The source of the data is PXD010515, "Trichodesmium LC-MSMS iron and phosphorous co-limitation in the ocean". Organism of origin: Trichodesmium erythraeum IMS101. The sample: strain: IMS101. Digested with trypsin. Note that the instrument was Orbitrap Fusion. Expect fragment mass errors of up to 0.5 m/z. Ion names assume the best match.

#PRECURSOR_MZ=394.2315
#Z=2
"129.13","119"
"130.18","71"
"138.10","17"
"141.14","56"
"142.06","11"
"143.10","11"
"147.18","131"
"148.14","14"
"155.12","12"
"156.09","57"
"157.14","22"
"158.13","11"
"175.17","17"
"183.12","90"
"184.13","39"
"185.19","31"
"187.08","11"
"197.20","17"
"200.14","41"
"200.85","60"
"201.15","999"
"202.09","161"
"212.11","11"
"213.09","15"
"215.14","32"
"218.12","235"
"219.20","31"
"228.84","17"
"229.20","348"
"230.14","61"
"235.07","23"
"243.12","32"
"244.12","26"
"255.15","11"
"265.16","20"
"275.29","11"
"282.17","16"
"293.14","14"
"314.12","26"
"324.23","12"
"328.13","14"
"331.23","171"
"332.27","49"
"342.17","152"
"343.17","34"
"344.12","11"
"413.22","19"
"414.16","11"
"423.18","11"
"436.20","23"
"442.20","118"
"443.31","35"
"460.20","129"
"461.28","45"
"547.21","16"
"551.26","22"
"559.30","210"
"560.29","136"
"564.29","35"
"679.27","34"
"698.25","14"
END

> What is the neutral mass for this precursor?
Using (m/z − 1.00728) × 2, the mass is 786.448 Da.

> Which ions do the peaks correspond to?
{"147.18": "y1 +K", "218.12": "y2 +A", "331.23": "y3 +L", "460.20": "y4 +E", "559.30": "y5 +V", "229.20": "b2 +DL", "129.13": "y1-H2O", "200.14": "y2-H2O", "314.12": "y3-NH3", "442.20": "y4-H2O", "201.15": "a2", "461.28": "y4 13C"}

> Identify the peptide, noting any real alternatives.
1. DLVELAK (confidence 0.99)

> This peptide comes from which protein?
Vesicle-fusing ATPase (Tery_2337, Q112L7), residues 11 to 17.

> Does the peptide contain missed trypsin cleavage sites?
Zero.

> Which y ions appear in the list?
y1, y2, y3, y4 and y5.